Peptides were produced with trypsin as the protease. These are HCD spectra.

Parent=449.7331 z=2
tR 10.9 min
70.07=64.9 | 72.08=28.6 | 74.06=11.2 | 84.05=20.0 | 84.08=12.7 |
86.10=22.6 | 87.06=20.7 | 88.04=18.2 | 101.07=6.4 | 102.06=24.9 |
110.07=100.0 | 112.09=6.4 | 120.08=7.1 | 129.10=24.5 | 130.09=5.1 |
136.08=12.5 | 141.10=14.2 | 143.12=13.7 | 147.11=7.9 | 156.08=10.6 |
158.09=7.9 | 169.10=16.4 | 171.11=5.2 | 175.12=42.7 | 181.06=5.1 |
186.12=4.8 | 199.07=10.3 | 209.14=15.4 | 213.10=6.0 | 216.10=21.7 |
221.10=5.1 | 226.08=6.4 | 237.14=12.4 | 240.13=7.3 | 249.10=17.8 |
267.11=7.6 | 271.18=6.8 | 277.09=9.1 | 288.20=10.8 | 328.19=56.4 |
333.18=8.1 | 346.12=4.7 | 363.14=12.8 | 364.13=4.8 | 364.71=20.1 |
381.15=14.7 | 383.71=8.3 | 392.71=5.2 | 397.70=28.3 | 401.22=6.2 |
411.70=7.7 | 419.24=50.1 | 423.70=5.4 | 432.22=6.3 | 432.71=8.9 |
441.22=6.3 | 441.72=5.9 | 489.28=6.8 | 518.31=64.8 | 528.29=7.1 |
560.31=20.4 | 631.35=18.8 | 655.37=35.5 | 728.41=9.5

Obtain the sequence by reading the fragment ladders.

The precursor at m/z 449.7331 with charge 2+ has a neutral mass of 897.452 Da.

From the C-terminus, the y series, with water plus one proton (19.018) as its origin:
y1 175.12: +156.10 = R
y2 288.20: +113.08 = L/I
y3 419.24: +131.04 = M
y4 518.31: +99.07 = V
y5 655.37: +137.06 = H
Delta mass, final y ion to intact peptide (MH+): 243.09 = a gap (could be D + Q, or E + N, or G + W, in either order)

So far the sequence reads [243.09]HVMLR, with masses in place of the unread parts. Read L as L or I.

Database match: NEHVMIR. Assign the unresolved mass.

The gap of 243.09 is NE, calculated 243.086.
Its calculated mass is 897.449 Da, and the precursor gives 897.452.

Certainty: 99%
Peaks accounted for: 72.08: imm V, 84.05: imm E-H2O, 86.10: imm L/I, 87.06: a1, 102.06: imm E, 110.07: imm H, 112.09: imm R-NH3, 158.09: y1-NH3, 175.12: y1, 209.14: int(HV-CO), 216.10: a2, 226.08: b2-H2O, 237.14: int(HV), 249.10: int(EH-H2O), 267.11: int(EH), 271.18: y2-NH3, 288.20: y2, 328.19: y5++, 363.14: b3-H2O, 364.13: b3-NH3, 381.15: b3, 383.71: y6-H2O++, 392.71: y6++, 419.24: y3, 441.22: precursor-NH3++, 518.31: y4, 655.37: y5